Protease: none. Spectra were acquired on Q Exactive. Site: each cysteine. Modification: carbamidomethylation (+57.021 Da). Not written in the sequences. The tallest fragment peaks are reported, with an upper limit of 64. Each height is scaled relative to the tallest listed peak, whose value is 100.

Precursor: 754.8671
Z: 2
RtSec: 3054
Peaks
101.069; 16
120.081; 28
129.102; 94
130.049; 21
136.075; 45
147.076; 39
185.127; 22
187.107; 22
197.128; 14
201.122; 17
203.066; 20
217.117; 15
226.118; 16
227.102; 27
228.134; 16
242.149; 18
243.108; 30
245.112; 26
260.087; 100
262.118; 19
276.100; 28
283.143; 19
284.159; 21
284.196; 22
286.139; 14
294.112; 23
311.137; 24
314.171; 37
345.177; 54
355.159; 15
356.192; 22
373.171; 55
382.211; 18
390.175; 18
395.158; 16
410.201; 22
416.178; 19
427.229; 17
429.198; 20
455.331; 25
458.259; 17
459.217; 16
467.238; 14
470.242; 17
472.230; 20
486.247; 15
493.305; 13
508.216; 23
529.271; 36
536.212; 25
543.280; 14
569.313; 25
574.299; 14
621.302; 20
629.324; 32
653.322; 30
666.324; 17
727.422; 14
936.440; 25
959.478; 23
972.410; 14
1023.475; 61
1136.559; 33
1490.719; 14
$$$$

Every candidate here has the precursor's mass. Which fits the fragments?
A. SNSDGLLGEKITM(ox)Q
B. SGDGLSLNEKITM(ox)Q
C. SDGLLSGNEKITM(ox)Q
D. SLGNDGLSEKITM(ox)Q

The answer is C.

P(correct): 99%
Fragment annotation:
m/z 101.069: imm. Q
m/z 130.049: y1-NH3
m/z 147.076: y1
m/z 203.066: b2
m/z 260.087: b3
m/z 276.100: y2-H2O
m/z 284.196: int(GLL)
m/z 286.139: int(DGL)
m/z 294.112: y2
m/z 345.177: a4
m/z 355.159: b4-H2O
m/z 373.171: b4
m/z 395.158: y3
m/z 936.440: y8
m/z 959.478: y9-CH4SO
m/z 1023.475: y9
m/z 1136.559: y10